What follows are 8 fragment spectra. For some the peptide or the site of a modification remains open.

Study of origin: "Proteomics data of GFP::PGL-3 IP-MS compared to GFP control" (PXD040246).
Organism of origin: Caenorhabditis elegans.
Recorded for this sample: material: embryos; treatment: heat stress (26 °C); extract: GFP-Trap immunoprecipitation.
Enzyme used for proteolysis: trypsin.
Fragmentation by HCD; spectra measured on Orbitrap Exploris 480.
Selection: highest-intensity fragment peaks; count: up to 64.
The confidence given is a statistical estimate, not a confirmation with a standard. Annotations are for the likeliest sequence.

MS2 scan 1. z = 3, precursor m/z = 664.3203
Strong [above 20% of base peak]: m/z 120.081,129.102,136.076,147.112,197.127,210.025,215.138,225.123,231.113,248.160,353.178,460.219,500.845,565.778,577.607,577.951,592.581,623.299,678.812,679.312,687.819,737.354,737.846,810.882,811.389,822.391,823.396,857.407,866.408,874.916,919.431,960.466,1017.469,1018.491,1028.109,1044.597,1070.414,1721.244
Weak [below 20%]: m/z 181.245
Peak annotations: 353.178 b3-H2O | 215.138 a2 | 737.354 y14 2+ | 811.389 y15 2+ iso1 | 687.819 y13 2+ | 810.882 y15 2+ | 120.081 F immonium | 1017.469 y10 | 248.160 y2 | 823.396 y8 | 565.778 y11 2+ | 147.112 y1 | 623.299 y12 2+ | 960.466 y9 | 866.408 y16-NH3 2+ | 679.312 y13-NH3 2+ | 225.123 b2-H2O | 678.812 y13-H2O 2+ | 874.916 y16 2+ | 129.102 y1-H2O
Rank 1: ELQFVEDIGHGSC[Propionamide]GTVTK [0.70] / anything else [0.30]

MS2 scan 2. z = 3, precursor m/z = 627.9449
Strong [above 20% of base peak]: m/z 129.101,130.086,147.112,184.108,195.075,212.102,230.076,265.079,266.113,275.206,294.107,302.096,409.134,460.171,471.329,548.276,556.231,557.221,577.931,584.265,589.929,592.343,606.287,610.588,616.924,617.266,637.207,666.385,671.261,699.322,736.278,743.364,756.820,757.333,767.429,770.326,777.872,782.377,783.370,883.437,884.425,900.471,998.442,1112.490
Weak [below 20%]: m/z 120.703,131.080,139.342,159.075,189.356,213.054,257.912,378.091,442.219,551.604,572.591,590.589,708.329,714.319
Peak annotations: 782.377 y7 | 671.261 b7 | 883.437 y8 | 212.102 b2 | 699.322 y13 2+ | 471.329 y4 | 129.101 y1-H2O | 147.112 y1 | 589.929 y17 3+ | 195.075 b2-NH3 | 770.326 b8 | 184.108 a2 | 1112.490 y10 | 230.076 int(ND) | 756.820 y14 2+ | 302.096 int(DAD) | 275.206 y2 | 998.442 y9 | 900.471 y9-H3PO4 | 130.086 y1-NH3 | 606.287 y11 2+ | 556.231 b6 | 743.364 y15-H3PO4 2+ | 442.219 y8 2+ | 708.329 y6-NH3 | 159.075 int(SA) | 131.080 int(SA-CO)
Rank 1: NPSADADVNDTGSS[Phospho]PVKK [0.85] / NPSADADVNDTGS[Phospho]SPVKK [0.10]
These differ only in where the modification sits.
Molecular formula: C73H121N22O34P

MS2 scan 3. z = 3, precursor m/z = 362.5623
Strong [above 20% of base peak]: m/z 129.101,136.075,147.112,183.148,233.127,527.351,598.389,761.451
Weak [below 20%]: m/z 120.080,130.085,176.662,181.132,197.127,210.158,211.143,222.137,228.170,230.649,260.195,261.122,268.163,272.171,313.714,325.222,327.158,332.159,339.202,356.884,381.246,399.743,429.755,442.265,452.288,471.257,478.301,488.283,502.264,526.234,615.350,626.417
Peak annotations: 129.101 y1-H2O | 136.075 Y immonium | 598.389 y6 | 233.127 int(PY-CO) | 147.112 y1 | 761.451 y7 | 527.351 y5 | 429.755 y8 2+ | 261.122 int(PY) | 130.085 y1-NH3 | 268.163 int(ALT[Dehydrated]) | 210.158 b2-H2O | 211.143 b2-NH3 | 260.195 y2 | 339.202 int(ALT[Dehydrated]A) | 332.159 int(PYA) | 325.222 b3 | 471.257 b4-NH3 | 356.884 precursor-NH3 3+ | 488.283 b4 | 381.246 int(LT[Dehydrated]AI) | 197.127 int(VP) | 228.170 b2
Rank 1: KVPYALT[Dehydrated]AIK [0.85] / anything else [0.15]
Molecular formula: C53H88N12O12

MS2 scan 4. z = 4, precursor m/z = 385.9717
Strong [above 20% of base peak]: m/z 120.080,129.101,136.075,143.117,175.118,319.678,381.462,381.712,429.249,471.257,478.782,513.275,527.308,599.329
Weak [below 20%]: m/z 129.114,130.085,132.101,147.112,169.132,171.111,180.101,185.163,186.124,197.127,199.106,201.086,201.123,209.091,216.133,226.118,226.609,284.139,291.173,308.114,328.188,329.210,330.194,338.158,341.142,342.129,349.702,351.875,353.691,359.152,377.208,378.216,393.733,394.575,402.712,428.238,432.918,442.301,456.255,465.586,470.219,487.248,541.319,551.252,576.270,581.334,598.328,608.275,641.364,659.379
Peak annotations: 429.249 y7 2+ | 527.308 y9 2+ | 478.782 y8 2+ | 381.462 precursor-NH3 4+ | 381.712 precursor-NH3 4+ iso1 | 143.117 int(VA-CO) | 471.257 y12 3+ | 175.118 y1 | 169.132 int(PV-CO) | 393.733 y6 2+ | 329.210 y5 2+ | 351.875 y9 3+ | 197.127 int(PV) | 432.918 y11 3+ | 487.248 b4 | 541.319 y4-NH3 | 226.118 b2-H2O | 171.111 int(VA) | 342.129 b3-NH3 | 428.238 y3-NH3 | 394.575 y10 3+ | 129.114 R immonium | 341.142 b3-H2O | 359.152 b3 | 470.219 b4-NH3 | 284.139 b5-NH3 2+ | 216.133 a2 | 201.086 int(AE)
Rank 1: KDDKPVAEVINRR as its M+1 isotope [0.99]
Molecular formula: C65H114N22O21

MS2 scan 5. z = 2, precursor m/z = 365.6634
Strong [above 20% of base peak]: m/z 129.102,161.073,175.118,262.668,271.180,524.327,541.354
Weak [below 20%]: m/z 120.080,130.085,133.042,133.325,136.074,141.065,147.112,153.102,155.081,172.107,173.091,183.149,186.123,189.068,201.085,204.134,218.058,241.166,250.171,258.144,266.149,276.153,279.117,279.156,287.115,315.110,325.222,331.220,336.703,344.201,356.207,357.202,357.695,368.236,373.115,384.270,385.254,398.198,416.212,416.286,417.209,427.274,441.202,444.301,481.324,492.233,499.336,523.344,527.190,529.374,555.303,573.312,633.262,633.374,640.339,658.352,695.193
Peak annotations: 129.102 y1-H2O | 204.134 y2 | 633.262 y6 | 416.212 y4 | 147.112 y1 | 155.081 b2 | 130.085 y1-NH3 | 315.110 b3 | 133.042 C(cam) immonium | 527.190 b5 | 186.123 y2-H2O | 287.115 a3 | 398.198 y4-H2O
Rank 1: PGC[Carbamidomethyl]PDGK [0.70] / anything else [0.30]

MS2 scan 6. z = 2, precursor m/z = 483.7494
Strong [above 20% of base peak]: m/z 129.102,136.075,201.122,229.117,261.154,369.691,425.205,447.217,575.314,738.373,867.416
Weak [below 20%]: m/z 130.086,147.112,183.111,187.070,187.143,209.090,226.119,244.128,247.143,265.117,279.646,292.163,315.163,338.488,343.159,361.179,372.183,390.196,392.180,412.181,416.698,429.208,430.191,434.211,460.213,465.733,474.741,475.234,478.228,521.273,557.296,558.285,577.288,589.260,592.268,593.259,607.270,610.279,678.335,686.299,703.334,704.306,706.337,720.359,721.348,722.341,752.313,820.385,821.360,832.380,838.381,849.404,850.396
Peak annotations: 738.373 y6 | 201.122 a2 | 229.117 b2 | 129.102 y1-H2O | 447.217 y4 | 867.416 y7 | 425.205 y7-H2O 2+ | 369.691 y6 2+ | 575.314 y5 | 261.154 y2 | 136.075 Y immonium | 434.211 y7 2+ | 292.163 int(YK) | 147.112 y1 | 721.348 y6-NH3 | 849.404 y7-H2O | 130.086 y1-NH3 | 850.396 y7-NH3 | 706.337 b6 | 720.359 y6-H2O | 478.228 int(EYKG) | 244.128 y2-NH3 | 475.234 precursor-NH3 2+ | 557.296 y5-H2O | 558.285 y5-NH3 | 430.191 y4-NH3 | 820.385 b7 | 392.180 b3 | 315.163 int(KGE) | 372.183 y3-H2O | 390.196 y3 | 187.070 int(GE) | 429.208 y4-H2O | 474.741 precursor-H2O 2+ | 361.179 y6-NH3 2+ | 279.646 y5-NH3 2+
Rank 1: VEYKGENK [0.99]
Molecular formula: C42H67N11O15

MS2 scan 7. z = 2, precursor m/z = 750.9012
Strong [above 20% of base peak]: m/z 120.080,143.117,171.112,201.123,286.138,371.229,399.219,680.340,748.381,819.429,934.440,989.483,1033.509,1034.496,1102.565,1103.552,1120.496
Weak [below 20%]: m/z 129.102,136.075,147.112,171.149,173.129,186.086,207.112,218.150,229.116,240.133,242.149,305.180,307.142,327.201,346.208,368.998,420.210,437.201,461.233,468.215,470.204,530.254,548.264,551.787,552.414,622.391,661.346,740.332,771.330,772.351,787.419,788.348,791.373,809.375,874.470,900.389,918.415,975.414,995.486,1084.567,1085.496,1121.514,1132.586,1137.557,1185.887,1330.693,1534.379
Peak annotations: 286.138 b3 | 989.483 y9 | 1102.565 y10 | 399.219 b4 | 201.123 y2-NH3 | 143.117 a2 | 171.112 b2 | 371.229 a4 | 129.102 y1-H2O | 327.201 int(VNL) | 1330.693 y12 | 874.470 y8 | 147.112 y1 | 787.419 y7 | 461.233 y4 | 551.787 y10 2+ | 1084.567 y10-H2O | 218.150 y2 | 346.208 y3 | 1137.557 b11-H2O
Rank 1: AVDIIN[Deamidated]SVNLDQAK [0.99]
Molecular formula: C64H109N17O24

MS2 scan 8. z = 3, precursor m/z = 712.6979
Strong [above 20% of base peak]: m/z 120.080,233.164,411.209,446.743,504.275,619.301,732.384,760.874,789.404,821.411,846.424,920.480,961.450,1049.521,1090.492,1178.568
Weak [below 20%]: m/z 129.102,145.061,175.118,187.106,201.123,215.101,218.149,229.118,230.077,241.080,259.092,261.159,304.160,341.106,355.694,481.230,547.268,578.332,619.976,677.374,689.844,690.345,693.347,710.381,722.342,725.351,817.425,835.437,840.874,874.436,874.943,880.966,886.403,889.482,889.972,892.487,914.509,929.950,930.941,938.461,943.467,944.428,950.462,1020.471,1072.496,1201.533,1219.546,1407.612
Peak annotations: 120.080 F immonium | 233.164 a2 | 760.874 y14 2+ | 874.943 y16 2+ iso1 | 929.950 y17-NH3 2+ | 1020.471 y9-NH3 | 725.351 y13 2+ | 874.436 y16 2+ | 690.345 y12 2+ iso1 | 817.425 y15 2+ | 889.482 y17-H3PO4 2+ | 547.268 y5 | 129.102 y1-H2O | 201.123 y2-NH3 | 261.159 b2 | 938.461 y17 2+ | 689.844 y12 2+ | 218.149 y2
Rank 1: FLQNLAAANRS[Phospho]PIIAEEAK [0.40] / anything else [0.60]